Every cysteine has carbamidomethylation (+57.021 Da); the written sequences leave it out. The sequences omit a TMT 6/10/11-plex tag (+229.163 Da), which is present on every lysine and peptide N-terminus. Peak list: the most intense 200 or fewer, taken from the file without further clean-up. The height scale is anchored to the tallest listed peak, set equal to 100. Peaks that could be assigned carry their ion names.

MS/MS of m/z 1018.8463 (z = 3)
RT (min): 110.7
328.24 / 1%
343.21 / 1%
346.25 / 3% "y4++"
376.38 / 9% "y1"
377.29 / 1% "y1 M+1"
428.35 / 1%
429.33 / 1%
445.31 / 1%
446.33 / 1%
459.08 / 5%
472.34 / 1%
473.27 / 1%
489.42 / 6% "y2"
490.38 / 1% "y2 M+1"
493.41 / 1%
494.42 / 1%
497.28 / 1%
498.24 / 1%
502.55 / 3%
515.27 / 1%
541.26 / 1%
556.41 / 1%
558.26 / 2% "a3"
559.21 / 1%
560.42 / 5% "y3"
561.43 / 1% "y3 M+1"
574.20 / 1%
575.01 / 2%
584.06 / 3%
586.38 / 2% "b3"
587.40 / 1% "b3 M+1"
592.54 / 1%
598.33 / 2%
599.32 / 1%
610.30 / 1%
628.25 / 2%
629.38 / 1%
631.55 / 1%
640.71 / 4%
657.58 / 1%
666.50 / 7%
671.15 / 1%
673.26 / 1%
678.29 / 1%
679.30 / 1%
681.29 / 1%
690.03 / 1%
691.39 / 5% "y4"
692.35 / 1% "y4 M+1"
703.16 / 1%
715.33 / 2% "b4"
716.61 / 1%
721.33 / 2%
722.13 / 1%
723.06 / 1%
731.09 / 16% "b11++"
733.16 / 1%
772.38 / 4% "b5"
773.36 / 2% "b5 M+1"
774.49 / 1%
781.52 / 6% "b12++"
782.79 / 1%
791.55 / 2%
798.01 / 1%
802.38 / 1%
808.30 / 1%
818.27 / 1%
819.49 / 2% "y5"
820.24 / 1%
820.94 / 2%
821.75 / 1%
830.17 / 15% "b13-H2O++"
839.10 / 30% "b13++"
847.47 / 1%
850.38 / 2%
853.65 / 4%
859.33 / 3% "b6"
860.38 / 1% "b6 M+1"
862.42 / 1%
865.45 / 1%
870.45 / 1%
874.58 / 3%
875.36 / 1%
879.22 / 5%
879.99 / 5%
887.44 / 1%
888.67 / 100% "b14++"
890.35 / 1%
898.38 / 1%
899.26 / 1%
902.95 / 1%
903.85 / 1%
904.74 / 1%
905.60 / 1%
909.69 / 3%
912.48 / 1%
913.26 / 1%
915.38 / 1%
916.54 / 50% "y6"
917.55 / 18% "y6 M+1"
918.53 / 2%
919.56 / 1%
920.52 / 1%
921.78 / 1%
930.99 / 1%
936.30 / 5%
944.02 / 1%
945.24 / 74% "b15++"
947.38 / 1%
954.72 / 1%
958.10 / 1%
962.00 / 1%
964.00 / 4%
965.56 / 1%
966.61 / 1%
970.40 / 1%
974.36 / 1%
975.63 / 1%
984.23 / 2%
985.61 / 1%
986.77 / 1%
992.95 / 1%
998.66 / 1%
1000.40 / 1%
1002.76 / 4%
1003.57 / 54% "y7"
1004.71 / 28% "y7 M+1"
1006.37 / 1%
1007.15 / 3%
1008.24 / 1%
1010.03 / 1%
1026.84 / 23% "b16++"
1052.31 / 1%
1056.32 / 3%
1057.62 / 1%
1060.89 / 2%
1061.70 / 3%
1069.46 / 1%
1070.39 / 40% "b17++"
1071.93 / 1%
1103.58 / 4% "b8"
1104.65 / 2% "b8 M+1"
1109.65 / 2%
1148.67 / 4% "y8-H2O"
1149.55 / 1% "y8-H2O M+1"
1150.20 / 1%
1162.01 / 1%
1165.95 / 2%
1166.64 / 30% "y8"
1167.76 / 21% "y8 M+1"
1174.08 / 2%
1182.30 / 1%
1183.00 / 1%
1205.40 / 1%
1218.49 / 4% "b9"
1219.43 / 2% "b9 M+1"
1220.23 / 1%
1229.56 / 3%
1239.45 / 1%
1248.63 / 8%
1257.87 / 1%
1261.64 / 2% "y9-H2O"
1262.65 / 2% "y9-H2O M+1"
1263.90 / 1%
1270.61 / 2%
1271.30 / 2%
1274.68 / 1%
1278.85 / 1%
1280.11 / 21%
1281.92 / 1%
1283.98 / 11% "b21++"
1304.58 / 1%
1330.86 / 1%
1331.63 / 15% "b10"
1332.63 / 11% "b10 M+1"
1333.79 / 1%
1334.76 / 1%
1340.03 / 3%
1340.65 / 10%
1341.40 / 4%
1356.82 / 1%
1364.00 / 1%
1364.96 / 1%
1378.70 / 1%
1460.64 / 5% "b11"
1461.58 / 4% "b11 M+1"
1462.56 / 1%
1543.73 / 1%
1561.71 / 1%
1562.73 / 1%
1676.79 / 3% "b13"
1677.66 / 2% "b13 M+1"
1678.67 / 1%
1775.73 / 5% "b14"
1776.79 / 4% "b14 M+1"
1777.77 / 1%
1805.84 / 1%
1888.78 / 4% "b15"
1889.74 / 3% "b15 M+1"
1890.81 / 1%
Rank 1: LENEGSDEDIETDVLYSPQMALK - firm, 99%
Molecular formula: C126[13C]8H214N28[15N]2O48S | Monoisotopic mass: 3053.5157 Da | Bond coverage: 19 of 22 | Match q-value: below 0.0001 | Source protein: Protein O-GlcNAcase (Oga, Q9EQQ9) | Neutral mass: 3053.517 Da | Order not shown by the fragments: L1-N3, D7-E8

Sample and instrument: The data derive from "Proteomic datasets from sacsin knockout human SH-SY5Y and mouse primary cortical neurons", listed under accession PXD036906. The sample was taken from Mus musculus. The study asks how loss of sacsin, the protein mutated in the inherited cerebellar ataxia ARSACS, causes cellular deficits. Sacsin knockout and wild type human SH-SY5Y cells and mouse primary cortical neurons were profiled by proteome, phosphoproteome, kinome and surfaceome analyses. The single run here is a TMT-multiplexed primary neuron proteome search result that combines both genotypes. Digestion was done with trypsin. Tandem mass spectra were obtained by CID. MS2 resolution: low (0.5 m/z tolerance).